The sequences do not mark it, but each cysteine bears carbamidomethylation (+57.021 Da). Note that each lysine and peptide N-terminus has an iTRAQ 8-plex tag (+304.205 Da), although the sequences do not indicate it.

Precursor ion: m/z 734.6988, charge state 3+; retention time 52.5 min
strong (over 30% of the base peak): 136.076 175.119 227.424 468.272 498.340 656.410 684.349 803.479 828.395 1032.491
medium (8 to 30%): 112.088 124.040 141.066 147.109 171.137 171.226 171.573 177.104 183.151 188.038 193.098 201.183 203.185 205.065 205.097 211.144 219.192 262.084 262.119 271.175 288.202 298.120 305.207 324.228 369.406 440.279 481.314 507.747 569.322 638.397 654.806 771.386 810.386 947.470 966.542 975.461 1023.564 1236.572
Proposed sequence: YTDSGFGM[Oxidation]GYFGTPLIR
Posterior probability: 99%
Alternative assignments: none in contention
Formula: C94[13C]7H148N23[15N]O29S
Error: -1.1 ppm
Intensity explained: 75%
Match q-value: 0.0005
Order taken from the database: G12-T13, P14-L15
Explained peaks: 136.08: immonium Y, 803.48: y7, 656.41: y6, 828.40: b5, 175.12: y1, 468.27: b1, 498.34: y4, 684.35: b3, 1032.49: b7, 205.07: GM[Oxidation] internal, 211.14: PL internal, 481.31: y4-NH3, 1023.56: y9, 966.54: y8, 810.39: b5-H2O, 975.46: b6, 771.39: b4, 183.15: PL-CO internal, 440.28: a1, 638.40: y6-H2O, 177.10: GF-CO internal, 262.08: GM[Oxidation]G internal, 569.32: b2, 205.10: GF internal, 324.23: PLI internal, 271.18: y2-NH3, 288.20: y2, 262.12: GFG internal, 112.09: immonium R-NH3

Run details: Organism(s): Capra hircus. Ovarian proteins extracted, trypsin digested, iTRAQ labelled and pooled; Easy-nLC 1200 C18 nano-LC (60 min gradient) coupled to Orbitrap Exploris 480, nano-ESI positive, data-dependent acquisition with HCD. Recorded for this sample: strain: Anhui white goat; material: ovary; itraq mix: prepubertal and pubertal ovaries. Digestion: trypsin.